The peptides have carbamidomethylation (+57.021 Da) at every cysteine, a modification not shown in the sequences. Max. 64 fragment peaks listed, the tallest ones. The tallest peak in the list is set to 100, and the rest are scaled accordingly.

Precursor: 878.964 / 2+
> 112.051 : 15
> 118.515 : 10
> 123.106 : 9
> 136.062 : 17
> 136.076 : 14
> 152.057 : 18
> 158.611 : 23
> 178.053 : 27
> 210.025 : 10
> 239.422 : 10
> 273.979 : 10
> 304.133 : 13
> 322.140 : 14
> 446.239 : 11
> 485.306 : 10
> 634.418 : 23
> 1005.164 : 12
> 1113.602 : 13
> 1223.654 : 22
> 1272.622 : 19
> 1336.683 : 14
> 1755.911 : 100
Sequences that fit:
#1 ASYVLNSSELHAPLQK, toss-up, 60%
Assigned peaks:
485.306,y4+
1223.654,y11+
322.140,b3+
1272.622,b12+
304.133,b3-H2O+
136.076,Y immonium

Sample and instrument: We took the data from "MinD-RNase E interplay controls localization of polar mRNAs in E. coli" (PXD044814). Species: Escherichia coli. The sample: strain: chi1488 (minicell-producing); material: minicells (cell poles); extract: anti-GFP pull-down of MS2-GFP-bound RNA, on-bead tryptic digest. The digesting enzyme was trypsin. The experiment used Q Exactive Plus as its mass spectrometer. Where isotope peaks gave a fragment's charge, it was converted to its singly charged m/z.